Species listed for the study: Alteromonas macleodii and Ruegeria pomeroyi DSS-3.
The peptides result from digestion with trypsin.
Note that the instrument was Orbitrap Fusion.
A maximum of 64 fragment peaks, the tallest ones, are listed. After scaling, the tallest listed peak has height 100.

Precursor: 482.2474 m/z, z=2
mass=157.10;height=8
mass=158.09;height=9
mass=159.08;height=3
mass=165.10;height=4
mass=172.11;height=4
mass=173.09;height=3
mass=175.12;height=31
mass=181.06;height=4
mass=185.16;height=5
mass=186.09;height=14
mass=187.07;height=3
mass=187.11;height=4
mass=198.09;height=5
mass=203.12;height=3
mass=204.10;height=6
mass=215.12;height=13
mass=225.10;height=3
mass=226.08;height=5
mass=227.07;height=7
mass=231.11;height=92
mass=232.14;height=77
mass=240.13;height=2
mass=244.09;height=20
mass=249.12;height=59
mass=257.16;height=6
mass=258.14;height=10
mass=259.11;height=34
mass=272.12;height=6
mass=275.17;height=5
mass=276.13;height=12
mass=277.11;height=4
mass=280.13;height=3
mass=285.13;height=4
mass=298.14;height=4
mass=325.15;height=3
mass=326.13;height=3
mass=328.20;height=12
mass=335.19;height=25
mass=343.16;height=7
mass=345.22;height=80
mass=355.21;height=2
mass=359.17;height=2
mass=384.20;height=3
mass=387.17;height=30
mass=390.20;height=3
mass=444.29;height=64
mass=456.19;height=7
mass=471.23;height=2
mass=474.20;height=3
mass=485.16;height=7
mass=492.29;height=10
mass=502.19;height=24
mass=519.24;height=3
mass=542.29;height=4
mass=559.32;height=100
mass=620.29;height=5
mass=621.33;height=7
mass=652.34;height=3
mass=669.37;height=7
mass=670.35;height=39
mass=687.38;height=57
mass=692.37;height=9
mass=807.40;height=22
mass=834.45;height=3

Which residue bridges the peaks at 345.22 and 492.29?
The residue mass of phenylalanine (F) is 147.07, which matches the gap of 147.07.

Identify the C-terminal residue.
Arginine, written R.

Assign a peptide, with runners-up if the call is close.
{"GVDAEFAVR": "95%"}

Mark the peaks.
y1 = 175.12 | y3 = 345.22 | y4 = 492.29 | y5 = 621.33 | y6 = 692.37 | y7 = 807.40 | b2 = 157.10 | b3 = 272.12 | b4 = 343.16 | y1-NH3 = 158.09 | y2-NH3 = 257.16 | y3-NH3 = 328.20 | b4-H2O = 325.15
Apparently also in the isolation window: EFQDVIGR (2+, m/z 482.25): y2 = 232.14 | y4 = 444.29 | y5 = 559.32 | y6 = 687.38 | y7 = 834.45